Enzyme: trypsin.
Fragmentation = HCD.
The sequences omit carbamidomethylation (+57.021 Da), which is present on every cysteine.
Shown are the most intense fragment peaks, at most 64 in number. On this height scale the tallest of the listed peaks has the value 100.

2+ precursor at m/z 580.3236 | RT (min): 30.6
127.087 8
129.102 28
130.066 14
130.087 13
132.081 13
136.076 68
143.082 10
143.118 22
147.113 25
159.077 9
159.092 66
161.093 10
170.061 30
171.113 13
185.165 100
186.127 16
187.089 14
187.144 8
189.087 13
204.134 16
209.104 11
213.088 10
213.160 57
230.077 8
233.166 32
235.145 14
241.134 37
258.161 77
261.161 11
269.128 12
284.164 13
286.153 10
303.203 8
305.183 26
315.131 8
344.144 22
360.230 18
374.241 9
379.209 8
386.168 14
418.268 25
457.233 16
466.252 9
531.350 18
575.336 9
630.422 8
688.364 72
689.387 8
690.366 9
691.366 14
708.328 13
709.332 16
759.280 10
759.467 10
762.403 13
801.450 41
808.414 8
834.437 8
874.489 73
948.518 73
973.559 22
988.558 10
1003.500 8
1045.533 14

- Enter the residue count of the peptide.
  Residue count: 10.

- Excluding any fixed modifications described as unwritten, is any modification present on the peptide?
  No.

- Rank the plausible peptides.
  WVDEVIIGTK [high]

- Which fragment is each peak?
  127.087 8 n/a
129.102 28 y1-H2O+
130.066 14 n/a
130.087 13 y1-NH3+
132.081 13 n/a
136.076 68 n/a
143.082 10 n/a
143.118 22 n/a
147.113 25 y1+
159.077 9 n/a
159.092 66 imm(W)
161.093 10 n/a
170.061 30 n/a
171.113 13 n/a
185.165 100 n/a
186.127 16 n/a
187.089 14 n/a
187.144 8 n/a
189.087 13 n/a
204.134 16 n/a
209.104 11 n/a
213.088 10 n/a
213.160 57 n/a
230.077 8 n/a
233.166 32 n/a
235.145 14 n/a
241.134 37 n/a
258.161 77 a2+
261.161 11 n/a
269.128 12 n/a
284.164 13 n/a
286.153 10 b2+
303.203 8 n/a
305.183 26 y3+
315.131 8 n/a
344.144 22 internal VDE
360.230 18 n/a
374.241 9 n/a
379.209 8 n/a
386.168 14 n/a
418.268 25 y4+
457.233 16 internal DEVI
466.252 9 n/a
531.350 18 y5+
575.336 9 n/a
630.422 8 y6+
688.364 72 n/a
689.387 8 n/a
690.366 9 n/a
691.366 14 n/a
708.328 13 n/a
709.332 16 n/a
759.280 10 n/a
759.467 10 y7+
762.403 13 n/a
801.450 41 n/a
808.414 8 n/a
834.437 8 n/a
874.489 73 y8+
948.518 73 n/a
973.559 22 y9+
988.558 10 n/a
1003.500 8 n/a
1045.533 14 n/a
Another precursor seems to contribute: LVFLGEQAVGK, 2+, precursor 580.84. Ions: 204.134 = y2+ | 213.160 = b2+ | 303.203 = y3+ | 360.230 = b3+ | 374.241 = y4+ | 688.364 = y7+ | 801.450 = y8+ | 948.518 = y9+